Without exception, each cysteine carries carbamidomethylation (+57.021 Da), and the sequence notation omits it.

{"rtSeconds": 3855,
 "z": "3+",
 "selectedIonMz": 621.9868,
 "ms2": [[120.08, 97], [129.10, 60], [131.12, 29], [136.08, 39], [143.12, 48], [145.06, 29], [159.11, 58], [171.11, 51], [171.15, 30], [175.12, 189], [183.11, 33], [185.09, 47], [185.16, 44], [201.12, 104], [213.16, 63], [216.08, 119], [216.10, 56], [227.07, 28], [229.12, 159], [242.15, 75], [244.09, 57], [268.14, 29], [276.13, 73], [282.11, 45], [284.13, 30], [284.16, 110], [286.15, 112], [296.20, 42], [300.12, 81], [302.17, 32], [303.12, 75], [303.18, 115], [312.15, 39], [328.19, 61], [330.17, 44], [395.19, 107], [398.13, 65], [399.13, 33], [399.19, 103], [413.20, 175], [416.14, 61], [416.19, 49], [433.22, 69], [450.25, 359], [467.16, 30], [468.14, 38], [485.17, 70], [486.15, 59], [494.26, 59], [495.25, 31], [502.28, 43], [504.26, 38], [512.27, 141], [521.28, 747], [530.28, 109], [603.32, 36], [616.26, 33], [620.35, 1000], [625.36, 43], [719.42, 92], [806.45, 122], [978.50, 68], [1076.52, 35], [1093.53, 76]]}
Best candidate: LDTTVIQDGDSVVAFQR - 99%
Mods: none | Backbone bonds with an ion: 12 of 16 | Observed mass: 1862.939 Da | Residues whose order the peaks leave open: L1-D2, T4-V5, I6-Q7, G9-D10
Labelled peaks: Imm-F at 120.08; VA-CO internal at 143.12; VA internal at 171.11; y1 at 175.12; VI-CO internal at 185.16; a2 at 201.12; VI internal at 213.16; QD-CO internal at 216.10; b2 at 229.12; IQ internal at 242.15; QD internal at 244.09; FQ internal at 276.13; y2-NH3 at 286.15; a3 at 302.17; y2 at 303.18; b3-H2O at 312.15; b3 at 330.17; b4-H2O at 413.20; y3-NH3 at 433.22; y3 at 450.25; a5 at 502.28; y4-NH3 at 504.26; b5-H2O at 512.27; y4 at 521.28; b5 at 530.28; y5-NH3 at 603.32; y5 at 620.35; b6-H2O at 625.36; y6 at 719.42; y7 at 806.45; y9 at 978.50; y10 at 1093.53

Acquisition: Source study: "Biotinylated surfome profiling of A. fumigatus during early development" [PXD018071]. Species of origin: Aspergillus fumigatus CEA10. Sample conditions: strain: CEA10; extract: SDS buffer extract. Digestion was done with trypsin. Spectrometer: Q Exactive HF.